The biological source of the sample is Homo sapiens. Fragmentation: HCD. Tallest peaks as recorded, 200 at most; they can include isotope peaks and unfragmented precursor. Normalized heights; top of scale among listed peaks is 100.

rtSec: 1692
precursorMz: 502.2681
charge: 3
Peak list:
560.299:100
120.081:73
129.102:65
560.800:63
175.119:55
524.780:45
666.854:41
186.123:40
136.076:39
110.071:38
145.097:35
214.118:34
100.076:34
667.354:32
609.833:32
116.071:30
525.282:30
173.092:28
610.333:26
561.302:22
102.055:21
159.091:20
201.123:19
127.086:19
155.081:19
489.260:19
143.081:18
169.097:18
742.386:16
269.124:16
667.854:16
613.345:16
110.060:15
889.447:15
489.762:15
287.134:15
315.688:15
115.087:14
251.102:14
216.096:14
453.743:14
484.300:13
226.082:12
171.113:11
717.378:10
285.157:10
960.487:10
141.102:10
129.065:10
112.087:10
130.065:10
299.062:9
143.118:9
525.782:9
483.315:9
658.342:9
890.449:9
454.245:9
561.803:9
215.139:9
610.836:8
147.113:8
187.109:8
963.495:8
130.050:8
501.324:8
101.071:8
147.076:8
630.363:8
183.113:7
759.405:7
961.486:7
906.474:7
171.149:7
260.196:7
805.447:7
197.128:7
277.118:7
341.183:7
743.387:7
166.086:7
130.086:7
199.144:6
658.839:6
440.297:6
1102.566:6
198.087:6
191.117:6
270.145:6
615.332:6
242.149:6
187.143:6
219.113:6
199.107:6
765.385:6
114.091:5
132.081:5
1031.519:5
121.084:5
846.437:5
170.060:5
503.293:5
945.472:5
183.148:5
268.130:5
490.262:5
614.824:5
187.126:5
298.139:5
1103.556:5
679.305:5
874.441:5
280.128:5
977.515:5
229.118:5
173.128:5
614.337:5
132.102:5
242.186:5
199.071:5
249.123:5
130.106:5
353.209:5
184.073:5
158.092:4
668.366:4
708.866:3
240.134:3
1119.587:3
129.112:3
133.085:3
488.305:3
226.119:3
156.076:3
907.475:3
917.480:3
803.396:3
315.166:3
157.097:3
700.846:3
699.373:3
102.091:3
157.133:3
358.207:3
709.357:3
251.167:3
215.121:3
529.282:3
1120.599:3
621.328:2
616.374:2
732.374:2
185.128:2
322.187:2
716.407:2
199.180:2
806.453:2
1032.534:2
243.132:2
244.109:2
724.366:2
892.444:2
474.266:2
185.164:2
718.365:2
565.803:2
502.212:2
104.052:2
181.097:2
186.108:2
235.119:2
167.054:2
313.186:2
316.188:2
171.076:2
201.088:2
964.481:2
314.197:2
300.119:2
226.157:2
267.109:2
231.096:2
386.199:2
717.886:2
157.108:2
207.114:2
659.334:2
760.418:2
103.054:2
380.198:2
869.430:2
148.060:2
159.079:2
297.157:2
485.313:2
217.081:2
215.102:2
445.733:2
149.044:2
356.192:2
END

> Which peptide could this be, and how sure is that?
ATNVAAAFEEAVRR
Match probability: 99%

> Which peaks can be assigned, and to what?
y1 (175.119) | y4++ (251.167) | y5 (630.363) | y5++ (315.688) | y6 (759.405) | y7 (906.474) | y7++ (453.743) | y8 (977.515) | y8++ (489.260) | y9++ (524.780) | y10 (1119.587) | y10++ (560.299) | y11++ (609.833) | y12++ (666.854) | y13++ (717.378) | b2 (173.092) | b3 (287.134) | b4 (386.199) | y1-H2O (157.108) | y1-NH3 (158.092) | y4-H2O (483.315) | y4-NH3 (484.300) | y5-NH3 (613.345) | y6-NH3 (742.386) | y7-NH3 (889.447) | y8-NH3 (960.487) | y9-NH3 (1031.519) | y10-NH3 (1102.566) | y12-NH3++ (658.342) | y13-NH3++ (708.866) | b2-H2O (155.081) | b3-H2O (269.124) | a2 (145.097) | a4 (358.207) | internal-AA-CO (115.087) | internal-AA (143.081) | internal-VA-CO (143.118) | internal-VA (171.113) | internal-NV-CO (186.123) | internal-AF-CO (191.117) | internal-TN-H2O (198.087) | internal-EA (201.088) | internal-NV (214.118) | internal-TN (216.096) | internal-AF (219.113) | internal-VAA (242.149) | internal-FE-CO (249.123) | internal-FE (277.118) | internal-NVA (285.157) | internal-TNV-H2O (297.157) | internal-VAAA (313.186) | internal-TNV (315.166) | internal-NVAA (356.192) | Imm-E (102.055) | Imm-R-NH3 (112.087) | Imm-F (120.081) | Imm-R (129.112) | Imm-F iso1 (121.084) | internal-NV-CO iso1 (187.126) | internal-NV iso1 (215.121) | y5++ iso1 (316.188) | y7++ iso1 (454.245) | y8++ iso1 (489.762) | y8++ iso2 (490.262) | y9++ iso1 (525.282) | y9++ iso2 (525.782) | y10++ iso1 (560.800) | y10++ iso2 (561.302) | y10++ iso3 (561.803) | y11++ iso1 (610.333) | y11++ iso2 (610.836) | y12-NH3++ iso1 (658.839) | y12++ iso1 (667.354) | y12++ iso2 (667.854) | y13++ iso1 (717.886) | y6-NH3 iso1 (743.387) | y7-NH3 iso1 (890.449) | y7 iso1 (907.475) | y8-NH3 iso1 (961.486) | y10 iso1 (1120.599)